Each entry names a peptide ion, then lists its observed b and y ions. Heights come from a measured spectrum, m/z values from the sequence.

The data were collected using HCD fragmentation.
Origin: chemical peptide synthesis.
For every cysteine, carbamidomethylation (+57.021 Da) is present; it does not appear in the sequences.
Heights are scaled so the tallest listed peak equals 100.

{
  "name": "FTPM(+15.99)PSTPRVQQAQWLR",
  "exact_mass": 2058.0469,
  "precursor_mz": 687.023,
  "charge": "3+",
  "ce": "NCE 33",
  "mz": [175.119, 249.123, 474.282, 641.362, 691.886, 735.402, 783.929, 857.446, 905.973, 929.495],
  "y": [5, 3, 1, 3, 2, 5, 100, 7, 10, 3],
  "ann": ["y1+", "b2+", "y3+", "y10++", "y11++", "y12++", "y13++", "y14++", "y15++", "y7+"]
}

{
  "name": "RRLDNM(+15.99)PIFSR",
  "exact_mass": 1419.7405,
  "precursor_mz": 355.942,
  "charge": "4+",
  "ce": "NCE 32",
  "mz": [157.108, 175.119, 262.151, 268.138, 271.164, 328.185, 401.703, 409.219, 450.229, 522.303, 541.320, 619.356, 655.363],
  "y": [2, 16, 6, 4, 39, 100, 30, 50, 1, 3, 1, 4, 1],
  "ann": ["b2++", "y1+", "y2+", "b6+++", "b4++", "b5++", "b6++", "y3+", "b7++", "y4+", "b4+", "y5+", "b5+"]
}

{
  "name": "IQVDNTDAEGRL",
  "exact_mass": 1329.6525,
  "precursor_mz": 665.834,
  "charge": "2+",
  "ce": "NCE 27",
  "mz": [132.102, 242.150, 341.218, 345.224, 456.245, 474.267, 545.304, 600.286, 609.291, 660.331, 761.379, 875.422, 990.449, 1089.517, 1217.576],
  "y": [1, 79, 12, 8, 3, 6, 10, 13, 8, 13, 10, 18, 44, 100, 4],
  "ann": ["y1+", "b2+", "b3+", "y3+", "b4+", "y4+", "y5+", "b11++", "y11++", "y6+", "y7+", "y8+", "y9+", "y10+", "y11+"]
}

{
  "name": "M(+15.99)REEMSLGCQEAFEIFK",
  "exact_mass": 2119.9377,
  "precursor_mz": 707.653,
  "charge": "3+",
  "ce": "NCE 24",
  "mz": [147.113, 294.181, 390.654, 447.196, 536.308, 586.276, 614.787, 619.752, 671.329, 683.376, 684.273, 719.792, 754.413, 780.302, 857.847, 883.456, 893.386, 950.407, 1011.515, 1171.545, 1228.567],
  "y": [36, 43, 14, 16, 27, 36, 12, 23, 39, 100, 37, 16, 96, 57, 15, 85, 87, 69, 55, 22, 74],
  "ann": ["y1+", "y2+", "b6++", "b7++", "y4+", "y9++", "y10++", "b10++", "y11++", "y5+", "b11++", "b12++", "y6+", "b6+", "b14++", "y7+", "b7+", "b8+", "y8+", "y9+", "y10+"]
}

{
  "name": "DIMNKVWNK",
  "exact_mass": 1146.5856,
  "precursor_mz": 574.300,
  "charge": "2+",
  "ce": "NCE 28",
  "mz": [147.113, 229.118, 261.156, 337.703, 360.159, 394.724, 444.226, 447.235, 460.245, 474.202, 501.247, 516.787, 546.303, 602.297, 674.398, 701.365, 788.441, 887.444, 919.482, 1001.487],
  "y": [24, 61, 30, 1, 11, 9, 1, 42, 79, 6, 1, 31, 31, 7, 23, 31, 62, 14, 100, 8],
  "ann": ["y1+", "b2+", "y2+", "y5++", "b3+", "y6++", "b7++", "y3+", "y7++", "b4+", "b8++", "y8++", "y4+", "b5+", "y5+", "b6+", "y6+", "b7+", "y7+", "b8+"]
}

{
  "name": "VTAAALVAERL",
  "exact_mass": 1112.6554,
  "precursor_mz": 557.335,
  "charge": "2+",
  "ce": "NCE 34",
  "mz": [132.102, 201.123, 272.160, 288.203, 294.179, 343.198, 350.721, 386.240, 414.235, 417.246, 457.277, 488.283, 527.319, 587.351, 626.387, 700.435, 771.472, 842.509, 913.547, 1014.594],
  "y": [2, 49, 21, 17, 1, 19, 2, 7, 14, 14, 1, 69, 7, 100, 1, 76, 77, 55, 89, 22],
  "ann": ["y1+", "b2+", "b3+", "y2+", "y5++", "b4+", "y6++", "y7++", "b5+", "y3+", "y9++", "y4+", "b6+", "y5+", "b7+", "y6+", "y7+", "y8+", "y9+", "y10+"]
}

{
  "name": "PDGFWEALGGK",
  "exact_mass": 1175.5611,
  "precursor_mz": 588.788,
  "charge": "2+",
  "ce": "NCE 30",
  "mz": [147.113, 204.134, 213.087, 261.156, 270.108, 374.240, 417.177, 445.277, 574.320, 603.256, 732.299, 760.399, 803.336, 907.467, 964.489, 1079.516],
  "y": [24, 15, 68, 58, 49, 28, 25, 38, 43, 8, 7, 100, 9, 21, 92, 91],
  "ann": ["y1+", "y2+", "b2+", "y3+", "b3+", "y4+", "b4+", "y5+", "y6+", "b5+", "b6+", "y7+", "b7+", "y8+", "y9+", "y10+"]
}

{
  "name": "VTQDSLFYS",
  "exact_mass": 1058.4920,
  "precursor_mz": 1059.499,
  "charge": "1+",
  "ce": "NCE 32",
  "mz": [201.123, 269.113, 329.182, 444.209, 531.241, 644.325, 791.393, 954.457],
  "y": [63, 29, 19, 100, 65, 38, 24, 5],
  "ann": ["b2+", "y2+", "b3+", "b4+", "b5+", "b6+", "b7+", "b8+"]
}

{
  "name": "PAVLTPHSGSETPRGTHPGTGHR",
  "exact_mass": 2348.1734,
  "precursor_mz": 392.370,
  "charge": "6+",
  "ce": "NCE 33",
  "mz": [156.593, 169.097, 175.119, 185.103, 208.779, 235.627, 264.138, 268.166, 312.178, 312.664, 369.199, 425.222, 468.236, 470.247, 482.297, 497.247, 516.254, 527.268, 545.265, 586.805, 590.951, 623.302, 624.321, 637.329, 701.850, 745.366, 773.877, 817.393],
  "y": [6, 35, 42, 7, 35, 4, 12, 18, 12, 100, 23, 9, 9, 20, 7, 8, 8, 62, 23, 6, 10, 11, 27, 4, 4, 4, 12, 15],
  "ann": ["y2++", "b2+", "y1+", "y3++", "y6+++", "y4++", "y5++", "b3+", "y2+", "y6++", "y3+", "y12+++", "y13+++", "y4+", "b5+", "y14+++", "y15+++", "y5+", "y16+++", "y11++", "y17+++", "y18+++", "y6+", "y12++", "y13++", "y14++", "y15++", "y16++"]
}

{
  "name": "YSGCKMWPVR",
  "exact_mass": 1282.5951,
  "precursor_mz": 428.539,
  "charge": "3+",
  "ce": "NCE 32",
  "mz": [175.119, 186.124, 251.103, 274.187, 279.163, 308.124, 371.240, 408.731, 468.155, 488.746, 517.257, 557.319, 560.773, 596.250, 688.360, 727.290, 816.455, 976.486],
  "y": [40, 6, 8, 8, 1, 1, 100, 11, 2, 13, 15, 72, 44, 1, 70, 4, 25, 2],
  "ann": ["y1+", "y3++", "b2+", "y2+", "y4++", "b3+", "y3+", "y6++", "b4+", "y7++", "y8++", "y4+", "y9++", "b5+", "y5+", "b6+", "y6+", "y7+"]
}

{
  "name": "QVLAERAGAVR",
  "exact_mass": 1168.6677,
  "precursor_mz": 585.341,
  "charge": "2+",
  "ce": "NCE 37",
  "mz": [175.119, 228.134, 274.187, 341.218, 345.224, 402.246, 473.283, 768.436, 825.458, 896.495, 995.563],
  "y": [100, 14, 5, 4, 4, 15, 4, 7, 24, 38, 14],
  "ann": ["y1+", "b2+", "y2+", "b3+", "y3+", "y4+", "y5+", "b7+", "b8+", "b9+", "b10+"]
}